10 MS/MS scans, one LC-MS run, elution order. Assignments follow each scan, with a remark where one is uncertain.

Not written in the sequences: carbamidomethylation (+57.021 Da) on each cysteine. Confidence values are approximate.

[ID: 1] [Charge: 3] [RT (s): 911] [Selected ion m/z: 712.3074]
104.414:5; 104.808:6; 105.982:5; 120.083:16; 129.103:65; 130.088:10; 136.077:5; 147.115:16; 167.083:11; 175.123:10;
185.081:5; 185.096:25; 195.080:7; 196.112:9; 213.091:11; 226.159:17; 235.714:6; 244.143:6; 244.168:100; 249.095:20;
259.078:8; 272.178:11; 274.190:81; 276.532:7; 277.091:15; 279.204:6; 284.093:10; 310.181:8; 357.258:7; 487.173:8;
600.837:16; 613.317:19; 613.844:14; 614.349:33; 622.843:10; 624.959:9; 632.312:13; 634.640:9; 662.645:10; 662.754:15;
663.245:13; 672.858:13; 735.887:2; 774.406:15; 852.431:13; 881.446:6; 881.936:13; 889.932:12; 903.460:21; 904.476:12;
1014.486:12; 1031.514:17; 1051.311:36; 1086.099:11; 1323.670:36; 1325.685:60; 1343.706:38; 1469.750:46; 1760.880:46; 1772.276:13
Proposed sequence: M[+15.9949]EGSFGS[+79.9663]PSKQESSENLPK
Match confidence: likely
Also possible: M[+15.9949]EGS[+79.9663]FGSPSKQESSENLPK (long shot)
Positional isomers that this scan does not fully resolve.
Fragment assignments (first sequence): imm F = 120.08 | y1-H2O = 129.10 | y1-NH3 = 130.09 | y1 = 147.12 | b2-CH4SO = 213.09 | y2-H2O = 226.16 | y2 = 244.17 | a2 = 249.10 | b2-H2O = 259.08 | b2 = 277.09 | y3 = 357.26 | y7 = 774.41 | y16-H3PO4 2+ = 852.43 | y8 = 903.46 | y9-NH3 = 1014.49 | y9 = 1031.51 | y12-H2O = 1325.69 | y12 = 1343.71 | y14-H3PO4 = 1469.75 | y17-H3PO4 = 1760.88

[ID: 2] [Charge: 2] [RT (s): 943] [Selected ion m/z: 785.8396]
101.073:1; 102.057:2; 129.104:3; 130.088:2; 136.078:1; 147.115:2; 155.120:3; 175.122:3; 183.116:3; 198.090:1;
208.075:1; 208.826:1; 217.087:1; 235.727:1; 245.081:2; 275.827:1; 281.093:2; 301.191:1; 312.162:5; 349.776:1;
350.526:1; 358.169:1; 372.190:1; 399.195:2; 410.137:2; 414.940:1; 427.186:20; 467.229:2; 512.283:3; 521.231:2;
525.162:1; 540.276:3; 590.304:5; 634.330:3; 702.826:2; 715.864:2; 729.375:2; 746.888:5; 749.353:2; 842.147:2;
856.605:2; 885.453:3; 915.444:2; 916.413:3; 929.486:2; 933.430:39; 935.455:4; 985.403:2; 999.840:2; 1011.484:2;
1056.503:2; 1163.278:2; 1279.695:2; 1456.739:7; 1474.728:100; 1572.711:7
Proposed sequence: S[+79.9663]LEDIPSDSSNQAK
Match confidence: very likely
Also possible: none found
Fragment assignments: imm Q = 101.07 | imm E = 102.06 | y1-H2O = 129.10 | y1-NH3 = 130.09 | y1 = 147.12 | b2-H3PO4 = 183.12 | b2 = 281.09 | b3-H3PO4 = 312.16 | b3 = 410.14 | b4-H3PO4 = 427.19 | y9 2+ = 467.23 | b4 = 525.16 | b5-H3PO4 = 540.28 | y6 = 634.33 | y7 = 749.35 | y9-H2O = 915.44 | y9-NH3 = 916.41 | y9 = 933.43

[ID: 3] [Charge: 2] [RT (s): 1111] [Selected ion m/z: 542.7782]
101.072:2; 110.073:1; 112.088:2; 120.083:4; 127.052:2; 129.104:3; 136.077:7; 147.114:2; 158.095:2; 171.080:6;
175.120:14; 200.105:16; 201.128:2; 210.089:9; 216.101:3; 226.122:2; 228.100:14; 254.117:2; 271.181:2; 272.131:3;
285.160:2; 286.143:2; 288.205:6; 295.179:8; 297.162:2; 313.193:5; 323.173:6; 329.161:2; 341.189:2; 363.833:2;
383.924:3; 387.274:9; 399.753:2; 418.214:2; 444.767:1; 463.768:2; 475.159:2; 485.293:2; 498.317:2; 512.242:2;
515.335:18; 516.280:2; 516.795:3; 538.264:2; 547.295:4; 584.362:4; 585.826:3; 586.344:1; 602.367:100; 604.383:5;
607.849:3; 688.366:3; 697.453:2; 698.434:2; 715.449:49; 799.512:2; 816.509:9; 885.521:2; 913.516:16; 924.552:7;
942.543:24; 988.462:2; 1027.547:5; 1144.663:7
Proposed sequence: TS[+79.9663]TLSQVLR
Match confidence: likely
Also possible: T[+79.9663]STLSQVLR (long shot)
Positional isomers that this scan does not fully resolve.
Fragment assignments (first sequence): imm Q = 101.07 | imm R-NH3 = 112.09 | y1-NH3 = 158.10 | b2-H3PO4 = 171.08 | y1 = 175.12 | internal SQ = 216.10 | y2-NH3 = 271.18 | y2 = 288.21 | y3 = 387.27 | y4 = 515.34 | y5-H2O = 584.36 | y5 = 602.37 | y6 = 715.45 | y8-H3PO4 = 885.52

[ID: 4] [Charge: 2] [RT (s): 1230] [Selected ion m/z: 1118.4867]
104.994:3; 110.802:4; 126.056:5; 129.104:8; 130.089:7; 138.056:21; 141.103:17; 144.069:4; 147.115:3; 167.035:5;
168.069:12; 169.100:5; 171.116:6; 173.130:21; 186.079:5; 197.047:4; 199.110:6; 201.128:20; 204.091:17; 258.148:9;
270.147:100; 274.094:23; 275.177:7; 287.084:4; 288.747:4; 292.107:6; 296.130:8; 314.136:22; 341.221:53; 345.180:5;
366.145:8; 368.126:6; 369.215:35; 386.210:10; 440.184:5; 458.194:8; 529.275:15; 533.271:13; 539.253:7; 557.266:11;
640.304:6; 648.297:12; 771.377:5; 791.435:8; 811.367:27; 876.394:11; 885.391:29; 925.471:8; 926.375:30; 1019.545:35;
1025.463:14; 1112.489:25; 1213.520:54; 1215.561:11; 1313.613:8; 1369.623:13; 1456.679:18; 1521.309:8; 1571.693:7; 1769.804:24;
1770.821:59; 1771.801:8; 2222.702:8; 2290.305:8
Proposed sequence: SLS[+79.9663]VPTDSGVTSVDYDEEQK
Match confidence: very likely
Also possible: none found
Fragment assignments: y1-H2O = 129.10 | y1-NH3 = 130.09 | y1 = 147.12 | internal PT-CO = 171.12 | a2 = 173.13 | internal PT = 199.11 | b2 = 201.13 | y2-NH3 = 258.15 | b3-H3PO4 = 270.15 | y2 = 275.18 | internal PTD-H2O = 296.13 | internal PTD = 314.14 | internal SGVT = 345.18 | b3 = 368.13 | b4-H3PO4 = 369.22 | y3-H2O = 386.21 | internal PTDSG = 458.19 | y4 = 533.27 | internal PTDSGV = 557.27 | y11-NH3 2+ = 648.30 | y6 = 811.37 | y16-H2O 2+ = 876.39 | y16 2+ = 885.39 | b10-H3PO4 = 925.47 | y7 = 926.38 | y8 = 1025.46 | y9 = 1112.49 | y10 = 1213.52 | y12 = 1369.62 | y13 = 1456.68 | y14 = 1571.69 | y16 = 1769.80

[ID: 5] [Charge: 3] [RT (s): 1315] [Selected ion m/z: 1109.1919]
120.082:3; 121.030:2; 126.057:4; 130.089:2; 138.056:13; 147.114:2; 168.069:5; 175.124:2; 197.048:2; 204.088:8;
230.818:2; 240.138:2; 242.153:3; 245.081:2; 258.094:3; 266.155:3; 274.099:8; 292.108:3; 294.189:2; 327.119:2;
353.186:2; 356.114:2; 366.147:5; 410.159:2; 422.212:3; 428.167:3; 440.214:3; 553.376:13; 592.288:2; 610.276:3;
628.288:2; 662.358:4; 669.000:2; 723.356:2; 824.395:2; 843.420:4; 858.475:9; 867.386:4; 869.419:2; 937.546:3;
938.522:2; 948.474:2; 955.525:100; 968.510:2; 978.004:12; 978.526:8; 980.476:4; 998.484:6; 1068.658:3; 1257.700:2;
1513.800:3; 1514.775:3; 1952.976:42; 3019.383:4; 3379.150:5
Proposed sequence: IS[+79.9663]PCSTLTSSTASPPASSPCSTLPPVSTNAAAK
Match confidence: long shot
Also possible: ISPCSTLTSSTAS[+79.9663]PPASSPCSTLPPVSTNAAAK (long shot); ISPCS[+79.9663]TLTSSTASPPASSPCSTLPPVSTNAAAK (long shot); ISPCSTLTS[+79.9663]STASPPASSPCSTLPPVSTNAAAK (long shot)
Positional isomers that this scan does not fully resolve.
Fragment assignments (first sequence): y1-NH3 = 130.09 | y1 = 147.11 | internal PC = 258.09 | internal PPA = 266.16 | internal ASPP = 353.19 | internal PPASS = 440.21 | b6-H3PO4 = 628.29 | y7 = 662.36 | y9 = 858.48 | y10 = 955.53 | y15 = 1513.80 | y20 = 1952.98 | b30-H2O = 3019.38

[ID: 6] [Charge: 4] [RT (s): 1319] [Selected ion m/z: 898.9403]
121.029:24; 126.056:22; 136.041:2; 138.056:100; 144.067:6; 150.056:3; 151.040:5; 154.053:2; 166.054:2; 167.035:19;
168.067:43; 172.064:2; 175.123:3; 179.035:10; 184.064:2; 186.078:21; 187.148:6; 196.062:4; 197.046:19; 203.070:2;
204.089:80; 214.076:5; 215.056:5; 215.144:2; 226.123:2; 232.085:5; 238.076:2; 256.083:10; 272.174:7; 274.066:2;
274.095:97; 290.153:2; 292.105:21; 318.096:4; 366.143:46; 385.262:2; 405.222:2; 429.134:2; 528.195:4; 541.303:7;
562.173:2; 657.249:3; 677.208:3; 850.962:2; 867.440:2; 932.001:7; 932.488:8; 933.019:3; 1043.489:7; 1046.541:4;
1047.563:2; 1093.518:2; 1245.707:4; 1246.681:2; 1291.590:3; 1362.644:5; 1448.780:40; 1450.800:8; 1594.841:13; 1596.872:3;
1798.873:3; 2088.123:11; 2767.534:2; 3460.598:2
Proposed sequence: TAST[+79.9663]PTPPQTGGSLEPQPNGESPQVAVIIRPDDR
Match confidence: long shot
Also possible: TASTPT[+79.9663]PPQTGGSLEPQPNGESPQVAVIIRPDDR (long shot); TAS[+79.9663]TPTPPQTGGSLEPQPNGESPQVAVIIRPDDR (long shot); T[+79.9663]ASTPTPPQTGGSLEPQPNGESPQVAVIIRPDDR (long shot)
Positional isomers that this scan does not fully resolve.
Fragment assignments (first sequence): y17 2+ = 932.00 | y13-NH3 = 1448.78 | y14 = 1594.84 | y19 = 2088.12

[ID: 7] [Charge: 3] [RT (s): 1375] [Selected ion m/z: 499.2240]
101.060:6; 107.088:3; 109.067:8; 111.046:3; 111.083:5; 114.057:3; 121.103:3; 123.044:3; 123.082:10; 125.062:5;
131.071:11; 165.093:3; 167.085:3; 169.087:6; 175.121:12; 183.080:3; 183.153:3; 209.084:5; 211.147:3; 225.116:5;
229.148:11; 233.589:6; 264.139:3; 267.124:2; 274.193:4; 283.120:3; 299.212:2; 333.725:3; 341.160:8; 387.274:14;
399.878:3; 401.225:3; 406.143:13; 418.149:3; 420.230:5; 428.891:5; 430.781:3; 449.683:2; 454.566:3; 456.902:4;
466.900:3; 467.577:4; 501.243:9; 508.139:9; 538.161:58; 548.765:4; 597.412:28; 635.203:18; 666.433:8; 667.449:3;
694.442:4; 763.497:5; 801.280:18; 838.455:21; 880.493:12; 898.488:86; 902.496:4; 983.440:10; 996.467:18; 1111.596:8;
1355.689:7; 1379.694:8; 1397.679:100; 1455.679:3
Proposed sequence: ASS[+79.9663]PDPPS[+79.9663]PLLVR
Match confidence: toss-up
Also possible: AS[+79.9663]SPDPPS[+79.9663]PLLVR (long shot)
Positional isomers that this scan does not fully resolve.
Fragment assignments (first sequence): y1 = 175.12 | y2 = 274.19 | y5 2+ = 299.21 | y6-H3PO4 2+ = 333.73 | y3 = 387.27 | y8-H3PO4 2+ = 430.78 | b5 = 538.16 | y5 = 597.41 | b6 = 635.20 | y6-H3PO4 = 666.43 | y7-H3PO4 = 763.50 | b8-H3PO4 = 801.28

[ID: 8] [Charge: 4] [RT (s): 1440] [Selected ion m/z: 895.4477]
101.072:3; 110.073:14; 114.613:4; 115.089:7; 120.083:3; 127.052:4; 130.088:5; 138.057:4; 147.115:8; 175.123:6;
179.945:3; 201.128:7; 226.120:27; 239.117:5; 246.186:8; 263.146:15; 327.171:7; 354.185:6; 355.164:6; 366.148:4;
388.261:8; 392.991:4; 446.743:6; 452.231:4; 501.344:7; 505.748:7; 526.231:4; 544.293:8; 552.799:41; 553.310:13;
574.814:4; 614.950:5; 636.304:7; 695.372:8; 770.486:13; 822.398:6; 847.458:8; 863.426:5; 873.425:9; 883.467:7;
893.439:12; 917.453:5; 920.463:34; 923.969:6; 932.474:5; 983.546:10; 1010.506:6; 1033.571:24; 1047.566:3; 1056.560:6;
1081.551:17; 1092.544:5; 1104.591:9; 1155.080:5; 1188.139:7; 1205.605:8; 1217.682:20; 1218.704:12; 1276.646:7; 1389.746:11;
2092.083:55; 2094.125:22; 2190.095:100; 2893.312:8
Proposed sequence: GDPQQQSITHIAIPQEAYNAVHVSGS[+79.9663]PTALAAVK
Match confidence: likely
Also possible: GDPQQQSITHIAIPQEAYNAVHVS[+79.9663]GSPTALAAVK (long shot)
Positional isomers that this scan does not fully resolve.
Fragment assignments (first sequence): imm Q = 101.07 | imm H = 110.07 | y1-NH3 = 130.09 | y1 = 147.12 | internal SI = 201.13 | internal PQ = 226.12 | internal TH = 239.12 | y2 = 246.19 | internal PQQ = 354.19 | internal PQE = 355.16 | y4 = 388.26 | y5 = 501.34 | b5 = 526.23 | b13 2+ = 695.37 | y8 = 770.49 | y9-NH3 = 920.46 | y11 = 1081.55 | b10 = 1092.54 | b11 = 1205.61 | b12 = 1276.65 | b13 = 1389.75 | y21-H3PO4 = 2092.08 | y21 = 2190.10

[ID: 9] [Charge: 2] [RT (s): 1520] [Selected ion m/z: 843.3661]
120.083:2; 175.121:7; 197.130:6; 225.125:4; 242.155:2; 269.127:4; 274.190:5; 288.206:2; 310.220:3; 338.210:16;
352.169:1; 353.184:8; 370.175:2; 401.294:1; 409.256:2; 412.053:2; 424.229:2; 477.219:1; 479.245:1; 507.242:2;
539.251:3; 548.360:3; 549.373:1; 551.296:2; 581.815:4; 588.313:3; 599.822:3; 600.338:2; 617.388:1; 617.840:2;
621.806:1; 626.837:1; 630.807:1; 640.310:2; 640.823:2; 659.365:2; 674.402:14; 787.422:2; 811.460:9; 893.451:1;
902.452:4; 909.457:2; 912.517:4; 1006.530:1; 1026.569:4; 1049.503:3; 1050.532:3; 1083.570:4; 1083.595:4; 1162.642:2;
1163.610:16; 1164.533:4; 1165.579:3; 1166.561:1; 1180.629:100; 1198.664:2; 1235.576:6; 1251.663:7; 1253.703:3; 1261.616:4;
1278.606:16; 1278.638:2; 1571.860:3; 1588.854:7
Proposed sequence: [+42.0106]-S[+79.9663]LQADFDQAAQDVR
Match confidence: very likely
Also possible: none found
Fragment assignments: imm F = 120.08 | y1 = 175.12 | b2-H3PO4 = 225.13 | y2 = 274.19 | b3-H3PO4 = 353.18 | b4-H3PO4 = 424.23 | b5-H3PO4 = 539.25 | y5 = 588.31 | y7 = 787.42 | y8 = 902.45 | y9 = 1049.50 | y10 = 1164.53 | y11 = 1235.58

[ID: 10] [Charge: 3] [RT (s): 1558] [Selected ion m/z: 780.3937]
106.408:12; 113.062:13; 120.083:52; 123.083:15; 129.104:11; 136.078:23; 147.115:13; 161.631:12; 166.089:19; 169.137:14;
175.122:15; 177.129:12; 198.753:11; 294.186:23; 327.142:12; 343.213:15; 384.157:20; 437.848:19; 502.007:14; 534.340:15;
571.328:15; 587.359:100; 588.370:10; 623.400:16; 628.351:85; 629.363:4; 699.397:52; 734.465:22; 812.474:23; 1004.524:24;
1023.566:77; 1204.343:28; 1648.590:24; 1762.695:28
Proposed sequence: VS[+79.9663]LERLDLDLTSDSQPPVFK
Match confidence: long shot
Also possible: VSLERLDLDLTSDS[+79.9663]QPPVFK (long shot); VSLERLDLDLTS[+79.9663]DSQPPVFK (long shot); VSLERLDLDLT[+79.9663]SDSQPPVFK (long shot)
Positional isomers that this scan does not fully resolve.
Fragment assignments (first sequence): imm F = 120.08 | y1-H2O = 129.10 | y1 = 147.12 | y2 = 294.19 | y5 = 587.36 | y9 = 1004.52 | b9-H3PO4 = 1023.57

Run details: Species: Mus musculus. The study asks how T cell receptor, TGF-beta receptor and IL-6 receptor signals combine to shape early kinase signalling during regulatory T cell versus Th17 induction. D10.G4.1 mouse CD4+ T cells were left unactivated or stimulated for 10 min with combinations of CD3/CD28 beads, TGF-beta1 and IL-6 (four biological replicates), and phosphopeptides were quantified label-free. Sample details: strain: D10.G4.1 T cell line; material: CD4+ T cells; time: 10 min; medium: RPMI 1640 with 10% fetal bovine serum and IL-2; extract: Fe-NTA phosphopeptide enrichment of tryptic digest. Digestion was done with trypsin. MS used: Q Exactive HF.